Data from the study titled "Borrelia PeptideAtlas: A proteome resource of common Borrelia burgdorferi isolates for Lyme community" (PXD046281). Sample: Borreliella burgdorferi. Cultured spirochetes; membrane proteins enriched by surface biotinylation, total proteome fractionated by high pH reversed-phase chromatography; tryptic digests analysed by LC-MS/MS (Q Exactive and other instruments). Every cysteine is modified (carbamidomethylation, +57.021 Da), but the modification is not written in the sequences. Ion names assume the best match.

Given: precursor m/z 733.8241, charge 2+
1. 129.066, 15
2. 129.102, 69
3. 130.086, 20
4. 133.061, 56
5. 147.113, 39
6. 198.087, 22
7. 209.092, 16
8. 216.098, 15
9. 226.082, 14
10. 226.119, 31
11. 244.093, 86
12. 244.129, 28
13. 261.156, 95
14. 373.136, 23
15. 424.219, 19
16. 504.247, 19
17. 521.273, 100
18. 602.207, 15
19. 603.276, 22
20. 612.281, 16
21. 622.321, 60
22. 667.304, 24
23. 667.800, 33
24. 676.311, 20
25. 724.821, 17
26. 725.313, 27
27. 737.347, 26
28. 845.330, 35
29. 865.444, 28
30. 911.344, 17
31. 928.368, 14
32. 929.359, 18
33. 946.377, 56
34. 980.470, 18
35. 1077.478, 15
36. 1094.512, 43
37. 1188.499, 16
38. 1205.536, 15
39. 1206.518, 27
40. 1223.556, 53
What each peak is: 147.113 [y1]; 261.156 [y2]; 424.219 [y3]; 521.273 [y4]; 622.321 [y5]; 737.347 [y6]; 865.444 [y7]; 980.470 [y8]; 1094.512 [y9]; 1223.556 [y10]; 612.281 [y10^2]; 676.311 [y11^2]; 244.093 [b2]; 373.136 [b3]; 602.207 [b5]; 845.330 [b7]; 946.377 [b8]; 129.102 [y1-H2O]; 130.086 [y1-NH3]; 244.129 [y2-NH3]; 504.247 [y4-NH3]; 1077.478 [y9-NH3]; 1205.536 [y10-H2O]; 603.276 [y10-H2O^2]; 667.304 [y11-H2O^2]; 667.800 [y11-NH3^2]; 226.082 [b2-H2O]; 928.368 [b8-H2O]; 216.098 [a2]; 724.821 [prec-H2O^2]; 725.313 [prec-NH3^2]
Candidates:
* N[+0.9840]QENDKDTPYNK, very high, 98%
Modified residues: deamidation on N1 | Chemical formula: C60H91N17O26 | Calculated monoisotopic mass: 1465.6321 Da | Intensity explained: 83% | Cleavages seen: 11 of 11 | Observed mass: 1465.634 Da